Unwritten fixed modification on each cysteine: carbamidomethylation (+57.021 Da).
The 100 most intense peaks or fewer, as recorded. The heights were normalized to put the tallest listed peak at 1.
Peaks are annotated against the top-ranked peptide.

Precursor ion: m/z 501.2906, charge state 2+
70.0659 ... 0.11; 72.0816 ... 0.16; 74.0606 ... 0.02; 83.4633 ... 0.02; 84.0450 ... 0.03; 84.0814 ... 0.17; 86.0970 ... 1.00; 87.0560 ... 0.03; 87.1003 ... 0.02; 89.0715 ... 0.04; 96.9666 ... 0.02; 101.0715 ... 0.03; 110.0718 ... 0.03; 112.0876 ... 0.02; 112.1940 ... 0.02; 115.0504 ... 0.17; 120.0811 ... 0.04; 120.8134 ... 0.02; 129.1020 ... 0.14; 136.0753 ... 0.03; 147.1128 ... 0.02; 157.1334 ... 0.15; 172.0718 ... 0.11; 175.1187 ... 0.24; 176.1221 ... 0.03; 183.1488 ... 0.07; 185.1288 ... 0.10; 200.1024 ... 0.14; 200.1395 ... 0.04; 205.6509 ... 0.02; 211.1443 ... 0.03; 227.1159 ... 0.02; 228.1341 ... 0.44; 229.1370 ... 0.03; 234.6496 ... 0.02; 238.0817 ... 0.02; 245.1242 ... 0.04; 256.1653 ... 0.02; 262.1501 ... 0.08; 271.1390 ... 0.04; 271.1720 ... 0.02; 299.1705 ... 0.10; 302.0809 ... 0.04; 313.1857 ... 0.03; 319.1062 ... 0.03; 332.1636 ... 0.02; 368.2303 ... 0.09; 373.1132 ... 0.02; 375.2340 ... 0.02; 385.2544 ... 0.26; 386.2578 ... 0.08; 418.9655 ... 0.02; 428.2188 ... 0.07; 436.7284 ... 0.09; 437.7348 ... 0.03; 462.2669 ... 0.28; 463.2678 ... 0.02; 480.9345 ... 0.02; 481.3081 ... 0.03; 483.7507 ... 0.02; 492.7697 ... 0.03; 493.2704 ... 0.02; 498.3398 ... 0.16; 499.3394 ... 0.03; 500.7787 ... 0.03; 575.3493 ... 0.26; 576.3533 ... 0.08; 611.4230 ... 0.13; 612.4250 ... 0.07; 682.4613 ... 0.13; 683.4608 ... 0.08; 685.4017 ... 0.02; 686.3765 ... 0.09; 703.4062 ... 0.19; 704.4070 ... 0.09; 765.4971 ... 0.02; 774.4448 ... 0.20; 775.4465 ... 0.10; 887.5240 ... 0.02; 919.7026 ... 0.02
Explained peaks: 84.0450 = Q-NH3 immonium, 86.0970 = L/I immonium, 87.0560 = a1, 87.1003 = L/I immonium iso1, 101.0715 = Q immonium, 112.0876 = R-NH3 immonium, 115.0504 = b1, 157.1334 = LA-CO internal, 175.1187 = y1, 176.1221 = y1 iso1, 185.1288 = LA internal, 200.1024 = AQ internal, 200.1395 = a2, 228.1341 = b2, 229.1370 = b2 iso1, 245.1242 = y2-NH3, 262.1501 = y2, 271.1720 = a3, 299.1705 = b3, 313.1857 = LAQ internal, 375.2340 = y3, 462.2669 = y4, 463.2678 = y4 iso1, 575.3493 = y5, 576.3533 = y5 iso1, 685.4017 = y6-H2O, 686.3765 = y6-NH3, 703.4062 = y6, 704.4070 = y6 iso1, 774.4448 = y7, 775.4465 = y7 iso1, 887.5240 = y8
Top candidate: [Carbamyl]-ALAQLSLSR - 99%
Modifications: carbamylation on the N-terminus
Chemical formula: C42H76N14O14
Calculated mass: 1000.5665 Da
Error: +0.1 ppm
Explained intensity: 60%
Protein: Nicotinate phosphoribosyltransferase (NAPRT, Q6XQN6)
Protein's organism: Homo sapiens
Measured neutral mass: 1000.567 Da
Order taken from the database: none

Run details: The sample originates from Homo sapiens. Experimental condition: material: lung tissue; clinical group: adjacent non-tumor lung; method: label-free LC-MS/MS, Q Exactive, basic reversed-phase fractionation; fraction: bRPLC fraction 01. Protease: trypsin. Fragmented using HCD.